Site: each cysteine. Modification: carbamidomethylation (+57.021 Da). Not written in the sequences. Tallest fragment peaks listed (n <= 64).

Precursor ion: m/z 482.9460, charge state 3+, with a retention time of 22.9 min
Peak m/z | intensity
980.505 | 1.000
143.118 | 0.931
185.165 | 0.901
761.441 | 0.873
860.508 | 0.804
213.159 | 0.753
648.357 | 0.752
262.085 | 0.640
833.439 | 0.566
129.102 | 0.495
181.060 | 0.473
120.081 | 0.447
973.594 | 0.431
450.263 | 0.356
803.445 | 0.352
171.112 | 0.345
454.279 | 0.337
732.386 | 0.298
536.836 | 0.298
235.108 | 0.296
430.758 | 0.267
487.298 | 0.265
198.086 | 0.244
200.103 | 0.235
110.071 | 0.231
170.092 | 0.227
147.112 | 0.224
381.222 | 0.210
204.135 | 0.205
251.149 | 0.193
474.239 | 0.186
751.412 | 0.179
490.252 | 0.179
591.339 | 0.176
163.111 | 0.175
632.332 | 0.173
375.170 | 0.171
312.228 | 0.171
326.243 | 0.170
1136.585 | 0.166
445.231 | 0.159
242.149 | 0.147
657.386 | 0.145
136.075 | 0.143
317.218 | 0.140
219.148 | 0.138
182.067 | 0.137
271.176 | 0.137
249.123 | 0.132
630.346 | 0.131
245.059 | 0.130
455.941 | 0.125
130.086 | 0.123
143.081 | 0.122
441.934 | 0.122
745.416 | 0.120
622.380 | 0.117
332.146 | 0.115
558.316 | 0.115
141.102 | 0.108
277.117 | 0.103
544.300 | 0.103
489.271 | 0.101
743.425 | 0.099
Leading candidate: NM[Oxidation]IVIVLGHHLGK (0.99)
Modifications: oxidation on M2; Calculated mass: 1445.8177 Da; Precursor mass error: -1.0 ppm; Precursor neutral mass: 1445.816 Da; Cleavage: one end was not made by the enzyme; Residues the ladder does not order: N1-M2
Assigned peaks: [(110.07, "imm H"), (129.10, "y1-H2O"), (130.09, "y1-NH3"), (147.11, "y1"), (198.09, "b2-CH4SO"), (204.14, "y2"), (245.06, "b2-NH3"), (262.09, "b2"), (312.23, "int VIV"), (317.22, "y3"), (326.24, "int IVI"), (332.15, "int GHH"), (375.17, "b3"), (381.22, "y7++"), (430.76, "y8++"), (445.23, "int LGHH"), (454.28, "y4"), (474.24, "b4"), (487.30, "y9++"), (536.84, "y10++"), (591.34, "y5"), (648.36, "y6"), (761.44, "y7"), (860.51, "y8"), (973.59, "y9")]

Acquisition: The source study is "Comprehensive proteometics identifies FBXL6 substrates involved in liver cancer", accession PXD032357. Species sampled: Mus musculus. Sample details: material: liver tissue; health: tumour-adjacent tissue. The protease here was trypsin. The spectra come from Orbitrap Fusion, and fragmentation was by HCD.